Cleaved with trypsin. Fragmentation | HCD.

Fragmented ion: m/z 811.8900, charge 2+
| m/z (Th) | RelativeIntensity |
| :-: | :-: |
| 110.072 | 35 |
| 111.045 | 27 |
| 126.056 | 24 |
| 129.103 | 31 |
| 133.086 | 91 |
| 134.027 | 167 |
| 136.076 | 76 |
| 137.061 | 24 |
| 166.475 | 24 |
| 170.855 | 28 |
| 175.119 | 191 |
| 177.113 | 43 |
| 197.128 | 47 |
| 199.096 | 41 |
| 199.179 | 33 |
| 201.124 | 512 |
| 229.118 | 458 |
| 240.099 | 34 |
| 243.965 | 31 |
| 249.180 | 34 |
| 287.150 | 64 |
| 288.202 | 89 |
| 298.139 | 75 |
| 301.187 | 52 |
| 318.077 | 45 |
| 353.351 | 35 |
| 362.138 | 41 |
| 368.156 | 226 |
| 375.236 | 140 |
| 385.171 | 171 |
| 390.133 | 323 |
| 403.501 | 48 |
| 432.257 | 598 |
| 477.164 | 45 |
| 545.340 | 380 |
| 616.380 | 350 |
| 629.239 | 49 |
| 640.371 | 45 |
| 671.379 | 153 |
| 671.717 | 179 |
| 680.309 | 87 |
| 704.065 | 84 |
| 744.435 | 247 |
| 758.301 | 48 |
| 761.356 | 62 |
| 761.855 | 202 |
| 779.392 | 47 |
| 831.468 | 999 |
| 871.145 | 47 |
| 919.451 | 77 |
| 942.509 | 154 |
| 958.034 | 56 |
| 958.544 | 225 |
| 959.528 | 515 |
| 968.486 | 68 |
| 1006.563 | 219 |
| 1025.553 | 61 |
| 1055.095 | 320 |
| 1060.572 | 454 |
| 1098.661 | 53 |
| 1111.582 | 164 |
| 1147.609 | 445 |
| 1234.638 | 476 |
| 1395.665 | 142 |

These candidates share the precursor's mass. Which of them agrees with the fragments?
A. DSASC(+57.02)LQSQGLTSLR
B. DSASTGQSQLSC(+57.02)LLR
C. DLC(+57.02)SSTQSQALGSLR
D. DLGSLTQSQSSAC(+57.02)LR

Candidate C: DLC(+57.02)SSTQSQALGSLR.

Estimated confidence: 0.90
Annotation: 175.119 is y(1), 201.124 is a(2), 229.118 is b(2), 288.202 is y(2), 375.236 is y(3), 432.257 is y(4), 545.340 is y(5), 616.380 is y(6), 744.435 is y(7), 831.468 is y(8), 942.509 is y(9)-NH3, 959.528 is y(9), 1060.572 is y(10), 1147.609 is y(11), 1234.638 is y(12)